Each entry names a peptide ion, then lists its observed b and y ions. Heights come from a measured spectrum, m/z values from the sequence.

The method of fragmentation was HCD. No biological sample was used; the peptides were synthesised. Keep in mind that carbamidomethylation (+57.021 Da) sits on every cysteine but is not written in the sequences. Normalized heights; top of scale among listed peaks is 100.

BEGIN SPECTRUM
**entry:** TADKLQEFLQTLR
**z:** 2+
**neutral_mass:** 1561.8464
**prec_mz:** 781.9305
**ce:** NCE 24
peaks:
Masse 1034.5629, Int. 100 [y8]
Masse 695.8881, Int. 66 [y11^2]
Masse 1147.6470, Int. 65 [y9]
Masse 529.2980, Int. 61 [b5]
Masse 906.5043, Int. 51 [y7]
Masse 638.3746, Int. 49 [y10^2]
Masse 777.4617, Int. 47 [y6]
Masse 416.2140, Int. 34 [b4]
Masse 517.3093, Int. 29 [y4]
Masse 657.3566, Int. 28 [b6]
Masse 786.3992, Int. 25 [b7]
Masse 389.2507, Int. 22 [y3]
Masse 630.3933, Int. 22 [y5]
Masse 175.1190, Int. 18 [y1]
Masse 288.1190, Int. 13 [b3]
Masse 1046.5516, Int. 13 [b9]
Masse 288.2030, Int. 10 [y2]
Masse 731.4066, Int. 10 [y12^2]
Masse 933.4677, Int. 10 [b8]
Masse 1174.6102, Int. 10 [b10]
Masse 173.0921, Int. 7 [b2]
Masse 1388.7421, Int. 5 [b12]
Masse 1390.7689, Int. 4 [y11]
Masse 574.3271, Int. 1 [y9^2]
Masse 1275.7419, Int. 1 [y10]
END SPECTRUM

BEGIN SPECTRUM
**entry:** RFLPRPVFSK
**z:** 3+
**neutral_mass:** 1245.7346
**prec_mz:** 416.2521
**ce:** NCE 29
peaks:
Masse 550.8218, Int. 100 [b9^2]
Masse 507.3058, Int. 66 [b8^2]
Masse 433.7716, Int. 49 [b7^2]
Masse 147.1128, Int. 33 [y1]
Masse 335.7110, Int. 24 [b5^2]
Masse 415.7478, Int. 19 [y7^2]
Masse 234.1448, Int. 17 [y2]
Masse 417.2609, Int. 17 [b3]
Masse 577.3344, Int. 15 [y5]
Masse 381.2133, Int. 8 [y3]
Masse 830.4883, Int. 5 [y7]
Masse 304.1768, Int. 4 [b2]
Masse 384.2374, Int. 4 [b6^2]
Masse 545.8240, Int. 3 [y9^2]
Masse 289.1708, Int. 2 [y5^2]
Masse 472.2898, Int. 2 [y8^2]
Masse 480.2816, Int. 2 [y4]
Masse 1013.6043, Int. 2 [b8]
Masse 943.5724, Int. 1 [y8]
END SPECTRUM

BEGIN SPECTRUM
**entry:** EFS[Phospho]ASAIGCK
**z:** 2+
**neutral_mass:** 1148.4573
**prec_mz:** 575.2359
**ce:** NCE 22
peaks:
Masse 364.1649, Int. 100 [y3]
Masse 635.3181, Int. 70 [y6]
Masse 548.2861, Int. 43 [y5]
Masse 477.2490, Int. 37 [y4]
Masse 873.3536, Int. 29 [y8]
Masse 706.3552, Int. 14 [y7]
Masse 277.1183, Int. 12 [b2]
Masse 147.1128, Int. 11 [y1]
Masse 307.1435, Int. 8 [y2]
Masse 510.7146, Int. 6 [y9^2]
Masse 437.1805, Int. 4 [y8^2]
Masse 444.1166, Int. 3 [b3]
Masse 786.3069, Int. 2 [b7]
END SPECTRUM

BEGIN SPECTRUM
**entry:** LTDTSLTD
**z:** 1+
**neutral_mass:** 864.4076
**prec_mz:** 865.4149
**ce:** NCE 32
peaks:
Masse 215.1390, Int. 100 [b2]
Masse 518.2457, Int. 86 [b5]
Masse 330.1660, Int. 64 [b3]
Masse 431.2137, Int. 50 [b4]
Masse 235.0925, Int. 44 [y2]
Masse 631.3297, Int. 17 [b6]
Masse 732.3774, Int. 11 [b7]
END SPECTRUM

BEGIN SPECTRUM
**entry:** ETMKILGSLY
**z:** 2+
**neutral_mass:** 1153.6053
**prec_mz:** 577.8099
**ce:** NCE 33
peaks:
Masse 182.0812, Int. 100 [y1]
Masse 860.4546, Int. 23 [b8]
Masse 295.1652, Int. 21 [y2]
Masse 603.3171, Int. 12 [b5]
Masse 716.4011, Int. 10 [b6]
Masse 924.5223, Int. 7 [y8]
Masse 973.5387, Int. 6 [b9]
Masse 231.0975, Int. 5 [b2]
Masse 793.4818, Int. 5 [y7]
Masse 490.2330, Int. 4 [b4]
Masse 773.4226, Int. 4 [b7]
Masse 552.3028, Int. 3 [y5]
Masse 362.1380, Int. 2 [b3]
Masse 382.1973, Int. 1 [y3]
Masse 439.2187, Int. 1 [y4]
END SPECTRUM